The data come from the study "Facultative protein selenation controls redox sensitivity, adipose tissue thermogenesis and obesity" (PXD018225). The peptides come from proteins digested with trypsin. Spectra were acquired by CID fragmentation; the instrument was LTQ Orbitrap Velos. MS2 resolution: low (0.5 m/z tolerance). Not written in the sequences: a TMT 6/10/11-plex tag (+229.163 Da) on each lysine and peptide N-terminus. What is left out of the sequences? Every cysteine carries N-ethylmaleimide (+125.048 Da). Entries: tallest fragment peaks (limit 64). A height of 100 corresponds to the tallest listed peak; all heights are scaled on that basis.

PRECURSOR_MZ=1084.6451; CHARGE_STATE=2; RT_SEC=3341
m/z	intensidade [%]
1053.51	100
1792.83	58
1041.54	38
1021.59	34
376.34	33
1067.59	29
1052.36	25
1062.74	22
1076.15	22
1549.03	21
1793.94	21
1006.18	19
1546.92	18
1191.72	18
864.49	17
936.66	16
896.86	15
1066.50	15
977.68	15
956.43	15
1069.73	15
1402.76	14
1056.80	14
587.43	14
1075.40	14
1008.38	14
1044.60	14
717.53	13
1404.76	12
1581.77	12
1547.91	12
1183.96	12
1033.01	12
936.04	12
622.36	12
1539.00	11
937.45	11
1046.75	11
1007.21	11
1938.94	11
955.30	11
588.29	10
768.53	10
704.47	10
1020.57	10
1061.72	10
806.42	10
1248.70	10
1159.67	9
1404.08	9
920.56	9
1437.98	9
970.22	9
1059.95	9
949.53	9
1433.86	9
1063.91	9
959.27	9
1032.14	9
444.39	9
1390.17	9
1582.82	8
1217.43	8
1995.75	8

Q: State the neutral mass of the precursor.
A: 2167.276 Da. Working: subtract the proton mass 1.00728 from the m/z, then multiply by 2.

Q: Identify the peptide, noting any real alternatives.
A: KYNILGTNAIMDK 0.99

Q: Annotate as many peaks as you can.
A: 376.34 = y1+ +K, 622.36 = y3+ +MD, 806.42 = y5+ +AI, 920.56 = y6+ +N, 1021.59 = y7+ +T, 1191.72 = y9+ +LG, 1581.77 = y12+ +YNI, 587.43 = b1+ +K, 864.49 = b3+ +YN, 977.68 = b4+ +I, 1248.70 = b7+ +LGT, 1433.86 = b9+ +NA, 1546.92 = b10+ +I, 1792.83 = b12+ +MD, 1062.74 = a5+, 717.53 = b9++ or y4-H2O+, 1547.91 = b10+ isotope, 1582.82 = y12+ isotope, 1793.94 = b12+ isotope

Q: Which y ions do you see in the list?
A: y1, y3, y5, y6, y7, y9 and y12.